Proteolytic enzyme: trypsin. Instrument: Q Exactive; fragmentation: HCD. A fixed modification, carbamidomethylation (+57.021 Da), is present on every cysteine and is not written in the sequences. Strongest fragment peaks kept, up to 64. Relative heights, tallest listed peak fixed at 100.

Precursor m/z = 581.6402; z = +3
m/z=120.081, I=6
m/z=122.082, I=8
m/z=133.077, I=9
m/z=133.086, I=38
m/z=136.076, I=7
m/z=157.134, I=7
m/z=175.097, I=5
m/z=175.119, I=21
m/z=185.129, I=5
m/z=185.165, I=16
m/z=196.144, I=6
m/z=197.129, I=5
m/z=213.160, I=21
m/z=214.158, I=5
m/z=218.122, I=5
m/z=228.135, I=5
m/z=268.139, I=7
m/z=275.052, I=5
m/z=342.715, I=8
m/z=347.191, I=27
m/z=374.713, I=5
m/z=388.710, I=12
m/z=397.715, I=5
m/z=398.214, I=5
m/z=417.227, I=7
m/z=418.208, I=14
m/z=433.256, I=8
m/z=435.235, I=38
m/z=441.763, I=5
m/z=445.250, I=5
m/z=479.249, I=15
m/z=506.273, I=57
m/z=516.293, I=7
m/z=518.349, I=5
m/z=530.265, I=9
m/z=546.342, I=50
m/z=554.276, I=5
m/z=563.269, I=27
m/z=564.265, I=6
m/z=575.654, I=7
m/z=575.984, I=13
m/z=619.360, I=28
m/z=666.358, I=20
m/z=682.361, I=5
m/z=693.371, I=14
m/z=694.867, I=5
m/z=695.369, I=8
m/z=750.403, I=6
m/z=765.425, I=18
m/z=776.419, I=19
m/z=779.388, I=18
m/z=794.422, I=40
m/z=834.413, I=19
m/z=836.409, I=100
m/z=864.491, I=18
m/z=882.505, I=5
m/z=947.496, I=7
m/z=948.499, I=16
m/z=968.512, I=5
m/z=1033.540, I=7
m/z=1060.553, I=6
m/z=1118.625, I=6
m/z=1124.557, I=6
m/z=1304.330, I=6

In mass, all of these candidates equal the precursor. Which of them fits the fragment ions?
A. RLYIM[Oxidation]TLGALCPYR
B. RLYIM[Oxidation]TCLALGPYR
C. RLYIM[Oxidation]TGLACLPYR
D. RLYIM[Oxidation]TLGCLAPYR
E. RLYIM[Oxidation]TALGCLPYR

D, which is RLYIM[Oxidation]TLGCLAPYR.

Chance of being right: 99%
Identified fragments:
136.076,imm Y
157.134,LA-28 internal
175.119,y(1)
185.129,LA internal
218.122,y(3)^2
347.191,b(5)^2
388.710,b(6)-18^2
397.715,b(6)^2
417.227,y(3)-18
418.208,y(3)-17
433.256,b(3)
435.235,y(3)
445.250,b(7)-18^2
506.273,y(4)
518.349,a(4)
546.342,b(4)
554.276,b(9)-17^2
619.360,y(5)
693.371,b(5)
694.867,b(12)-17^2
695.369,b(12)-17^2 13C
776.419,b(6)-18
779.388,y(6)
794.422,b(6)
836.409,y(7)
947.496,b(8)-17
1124.557,b(9)